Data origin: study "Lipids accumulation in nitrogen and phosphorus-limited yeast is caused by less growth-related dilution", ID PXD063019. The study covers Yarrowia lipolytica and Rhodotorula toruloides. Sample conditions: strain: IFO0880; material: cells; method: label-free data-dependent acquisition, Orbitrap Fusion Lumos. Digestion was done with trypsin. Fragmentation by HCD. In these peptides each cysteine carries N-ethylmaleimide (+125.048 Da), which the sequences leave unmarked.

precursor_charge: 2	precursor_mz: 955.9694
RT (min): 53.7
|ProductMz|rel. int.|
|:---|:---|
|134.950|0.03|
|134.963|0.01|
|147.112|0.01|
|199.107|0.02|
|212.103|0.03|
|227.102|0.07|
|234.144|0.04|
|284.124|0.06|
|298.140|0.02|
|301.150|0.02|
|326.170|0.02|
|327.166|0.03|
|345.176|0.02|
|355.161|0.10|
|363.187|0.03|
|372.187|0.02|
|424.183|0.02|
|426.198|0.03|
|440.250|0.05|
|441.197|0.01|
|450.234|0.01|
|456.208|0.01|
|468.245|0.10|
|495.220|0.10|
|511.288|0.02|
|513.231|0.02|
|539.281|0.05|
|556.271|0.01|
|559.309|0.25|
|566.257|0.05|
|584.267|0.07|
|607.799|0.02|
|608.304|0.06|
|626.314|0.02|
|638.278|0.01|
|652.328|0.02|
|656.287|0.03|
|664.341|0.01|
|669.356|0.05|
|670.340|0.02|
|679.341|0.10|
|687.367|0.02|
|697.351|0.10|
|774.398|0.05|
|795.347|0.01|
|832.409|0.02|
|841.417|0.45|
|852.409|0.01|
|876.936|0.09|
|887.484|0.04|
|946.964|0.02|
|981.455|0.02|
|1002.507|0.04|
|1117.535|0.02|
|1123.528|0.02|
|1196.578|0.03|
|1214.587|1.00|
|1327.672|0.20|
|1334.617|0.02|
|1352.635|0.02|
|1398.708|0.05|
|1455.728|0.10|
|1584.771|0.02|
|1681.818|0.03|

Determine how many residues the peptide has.
Residue count: 19.

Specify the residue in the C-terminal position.
K = lysine.

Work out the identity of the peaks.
[(147.112, "y1 +K"), (234.144, "y2 +S"), (363.187, "y3 +E"), (559.309, "y5 +PV"), (687.367, "y6 +Q"), (774.398, "y7 +S"), (887.484, "y8 +L"), (1002.507, "y9 +D"), (1117.535, "y10 +D"), (1214.587, "y11 +P"), (607.799, "y11^2"), (1327.672, "y12 +L"), (664.341, "y12^2"), (1398.708, "y13 +A"), (1455.728, "y14 +G"), (1584.771, "y15 +E"), (1681.818, "y16 +P"), (841.417, "y16^2"), (876.936, "y17^2 +A"), (327.166, "b4"), (456.208, "b5 +E"), (513.231, "b6 +G"), (584.267, "b7 +A"), (697.351, "b8 +L"), (1352.635, "b14"), (345.176, "y3-H2O"), (669.356, "y6-H2O"), (670.340, "y6-NH3"), (1196.578, "y11-H2O"), (832.409, "y16-H2O^2"), (212.103, "b3-H2O"), (495.220, "b6-H2O"), (566.257, "b7-H2O"), (679.341, "b8-H2O"), (1334.617, "b14-H2O"), (556.271, "a7"), (946.964, "parent-H2O^2"), (199.107, "internal PE-CO"), (227.102, "internal PE"), (284.124, "internal PEG"), (298.140, "internal APE"), (326.170, "internal LPD"), (355.161, "internal APEG"), (441.197, "internal LPDD"), (468.245, "internal PEGAL"), (656.287, "internal PDDLSQ")]

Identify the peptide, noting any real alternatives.
ASAPEGALPDDLSQPVESK, 0.99

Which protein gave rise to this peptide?
FGENESH: predicted gene_2.115 protein (FGENESH: predicted gene_2.115, A0A0K3C992, Rhodotorula toruloides), residues 957 to 975; the same sequence is also encoded elsewhere (other genes: 1).

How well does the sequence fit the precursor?
The expected m/z is 955.9707, making the error -1.4 ppm.